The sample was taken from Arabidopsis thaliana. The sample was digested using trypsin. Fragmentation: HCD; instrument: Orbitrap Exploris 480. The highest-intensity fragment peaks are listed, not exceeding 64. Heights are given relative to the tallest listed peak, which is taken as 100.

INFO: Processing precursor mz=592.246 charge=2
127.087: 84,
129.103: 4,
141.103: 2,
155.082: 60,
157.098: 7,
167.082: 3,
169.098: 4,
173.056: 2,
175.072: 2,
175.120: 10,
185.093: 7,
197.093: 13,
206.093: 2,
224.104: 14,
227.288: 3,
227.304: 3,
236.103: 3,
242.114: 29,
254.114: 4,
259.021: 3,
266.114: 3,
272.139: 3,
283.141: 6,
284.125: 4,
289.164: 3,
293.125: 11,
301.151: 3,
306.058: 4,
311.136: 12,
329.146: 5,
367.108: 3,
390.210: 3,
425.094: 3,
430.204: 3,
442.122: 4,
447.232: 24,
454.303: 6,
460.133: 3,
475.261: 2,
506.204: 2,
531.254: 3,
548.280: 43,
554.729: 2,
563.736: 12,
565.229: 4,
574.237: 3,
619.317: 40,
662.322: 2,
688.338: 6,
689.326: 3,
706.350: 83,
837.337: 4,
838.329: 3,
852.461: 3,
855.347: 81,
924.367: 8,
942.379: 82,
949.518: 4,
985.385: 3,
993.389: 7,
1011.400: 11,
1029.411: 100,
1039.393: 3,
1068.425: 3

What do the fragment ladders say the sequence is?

Converting the precursor at m/z 592.246 (2+) to neutral mass gives 1182.477 Da.

Series: y; read from: C-terminus; start: water plus a proton (19.018):
y1 175.120: +156.102 = R
y2 289.164: +114.044 = N
y3 390.210: +101.046 = T
y4 447.232: +57.022 = G
y5 548.280: +101.048 = T
y6 619.317: +71.037 = A
y7 706.350: +87.033 = S
y8 855.347: +148.997 = C(+45.99)
y9 942.379: +87.032 = S
y10 1029.411: +87.032 = S
MH+ exceeds the last y ion by 154.07, corresponding to a gap that could be G + P

We read the b series from the N-terminus, starting from a proton (1.007):
b2 155.082: +154.075 = a gap that could be G + P
b3 242.114: +87.032 = S
b4 329.146: +87.032 = S

Putting the steps together: [154.075]SSC[Methylthio]SATGTNR. This is not a full sequence.

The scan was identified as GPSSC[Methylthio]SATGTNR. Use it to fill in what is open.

154.075 Da is GP, whose residues add up to 154.074.
Calculated mass 1182.476 Da; observed 1182.477 Da.

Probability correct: 99%
Annotated peaks: 175.12 [y1], 289.16 [y2], 390.21 [y3], 447.23 [y4], 548.28 [y5], 619.32 [y6], 706.35 [y7], 855.35 [y8], 942.38 [y9], 1029.41 [y10], 563.74 [y11^2], 155.08 [b2], 242.11 [b3], 329.15 [b4], 272.14 [y2-NH3], 430.20 [y4-NH3], 531.25 [y5-NH3], 688.34 [y7-H2O], 689.33 [y7-NH3], 837.34 [y8-H2O], 924.37 [y9-H2O], 1011.40 [y10-H2O], 506.20 [y10-H2O^2], 554.73 [y11-H2O^2], 224.10 [b3-H2O], 311.14 [b4-H2O], 460.13 [b5-H2O], 127.09 [a2], 301.15 [a4], 157.10 [internal PS-CO], 167.08 [internal PS-H2O], 175.07 [internal SS], 185.09 [internal PS]